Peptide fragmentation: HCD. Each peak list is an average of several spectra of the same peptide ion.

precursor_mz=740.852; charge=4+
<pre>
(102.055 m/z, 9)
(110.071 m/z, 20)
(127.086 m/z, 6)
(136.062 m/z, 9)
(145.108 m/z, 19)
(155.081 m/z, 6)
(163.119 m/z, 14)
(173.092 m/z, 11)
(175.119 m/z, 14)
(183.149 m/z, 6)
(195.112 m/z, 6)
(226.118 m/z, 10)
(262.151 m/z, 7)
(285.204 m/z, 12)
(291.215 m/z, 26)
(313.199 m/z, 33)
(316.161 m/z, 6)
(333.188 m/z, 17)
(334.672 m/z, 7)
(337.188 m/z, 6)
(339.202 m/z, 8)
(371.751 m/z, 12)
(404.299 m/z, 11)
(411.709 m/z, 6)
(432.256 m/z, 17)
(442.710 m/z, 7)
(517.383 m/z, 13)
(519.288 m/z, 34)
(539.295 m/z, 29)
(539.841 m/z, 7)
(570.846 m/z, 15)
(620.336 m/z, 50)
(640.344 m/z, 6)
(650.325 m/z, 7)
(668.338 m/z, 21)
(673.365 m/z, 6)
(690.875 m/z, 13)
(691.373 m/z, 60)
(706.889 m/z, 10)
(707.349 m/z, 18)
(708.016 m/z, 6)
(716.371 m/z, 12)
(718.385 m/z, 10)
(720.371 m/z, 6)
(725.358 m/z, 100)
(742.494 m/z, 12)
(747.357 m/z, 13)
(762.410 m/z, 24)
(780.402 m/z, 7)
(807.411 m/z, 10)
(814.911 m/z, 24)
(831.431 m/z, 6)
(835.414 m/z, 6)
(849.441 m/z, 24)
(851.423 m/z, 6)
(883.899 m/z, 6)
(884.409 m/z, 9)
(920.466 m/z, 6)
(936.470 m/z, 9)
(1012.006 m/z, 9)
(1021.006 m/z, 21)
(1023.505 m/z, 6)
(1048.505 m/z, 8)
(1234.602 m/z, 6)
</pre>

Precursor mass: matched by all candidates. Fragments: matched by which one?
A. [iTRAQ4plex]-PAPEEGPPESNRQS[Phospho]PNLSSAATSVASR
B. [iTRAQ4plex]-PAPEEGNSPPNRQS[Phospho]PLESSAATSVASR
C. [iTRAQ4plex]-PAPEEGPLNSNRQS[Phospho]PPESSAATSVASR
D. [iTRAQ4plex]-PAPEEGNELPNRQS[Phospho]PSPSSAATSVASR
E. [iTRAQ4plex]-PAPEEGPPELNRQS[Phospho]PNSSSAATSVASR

Result: E, [iTRAQ4plex]-PAPEEGPPELNRQS[Phospho]PNSSSAATSVASR. The counts of b and y ions that match are 15 for A, 17 for B, 15 for C, 15 for D and 19 for E.

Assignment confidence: very strong
Peak annotations: 725.358: b_6, 691.373: y_7, 620.336: y_6, 519.288: y_5, 313.199: b_2, 539.295: b_4, 814.911: b_14-H3PO4 2+, 762.410: y_8, 849.441: y_9, 668.338: b_5, 1021.006: y_20-H3PO4 2+, 145.108: whole tag, 707.349: b_6-H2O, 432.256: y_4, 333.188: y_3, 175.119: y_1, 716.371: b_12 2+, 285.204: a_2, 173.092: int AT, 936.470: y_10, 102.055: imm. E, 1048.505: b_9, 780.402: b_13 2+, 650.325: b_5-H2O, 262.151: y_2, 195.112: int PP, 920.466: b_16-H3PO4 2+, 851.423: y_17-H3PO4 2+, 1234.602: y_13, 1023.505: y_11, 831.431: y_9-H2O, 337.188: y_7-H2O 2+, 316.161: y_3-NH3, 673.365: y_7-H2O, 155.081: int GP, 640.344: a_5, 127.086: int GP-CO